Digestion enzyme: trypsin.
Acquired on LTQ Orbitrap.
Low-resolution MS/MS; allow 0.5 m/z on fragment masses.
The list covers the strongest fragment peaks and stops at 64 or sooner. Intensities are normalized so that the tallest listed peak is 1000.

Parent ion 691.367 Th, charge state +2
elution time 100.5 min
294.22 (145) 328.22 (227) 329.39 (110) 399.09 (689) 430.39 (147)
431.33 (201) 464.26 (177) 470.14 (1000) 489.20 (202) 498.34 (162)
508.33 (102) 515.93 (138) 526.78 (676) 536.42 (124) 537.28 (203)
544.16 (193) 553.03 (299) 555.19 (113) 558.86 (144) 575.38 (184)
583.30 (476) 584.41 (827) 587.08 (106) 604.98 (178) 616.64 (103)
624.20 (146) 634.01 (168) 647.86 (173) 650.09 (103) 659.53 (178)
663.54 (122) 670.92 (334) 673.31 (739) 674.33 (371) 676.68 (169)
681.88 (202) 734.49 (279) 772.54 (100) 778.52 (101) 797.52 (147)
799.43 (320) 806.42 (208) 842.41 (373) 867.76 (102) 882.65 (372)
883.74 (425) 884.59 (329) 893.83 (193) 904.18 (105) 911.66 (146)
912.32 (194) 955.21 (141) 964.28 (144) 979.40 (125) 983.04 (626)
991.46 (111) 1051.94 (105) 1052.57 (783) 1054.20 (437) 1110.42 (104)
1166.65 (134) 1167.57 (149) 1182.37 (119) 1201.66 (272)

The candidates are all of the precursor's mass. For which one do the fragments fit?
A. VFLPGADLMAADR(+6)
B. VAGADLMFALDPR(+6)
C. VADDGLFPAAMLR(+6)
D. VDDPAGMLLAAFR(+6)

Candidate D: VDDPAGMLLAAFR(+6).

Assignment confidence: 99%
Ions assigned: y_2 = 328.22 | y_3 = 399.09 | y_4 = 470.14 | b_5 = 498.34 | y_10++ = 526.78 | b_6-H2O = 537.28 | b_6 = 555.19 | y_5 = 583.30 | y_11++ = 584.41 | b_8 = 799.43 | b_9 = 912.32 | y_10 = 1052.57 | y_11 = 1167.57 | b_12 = 1201.66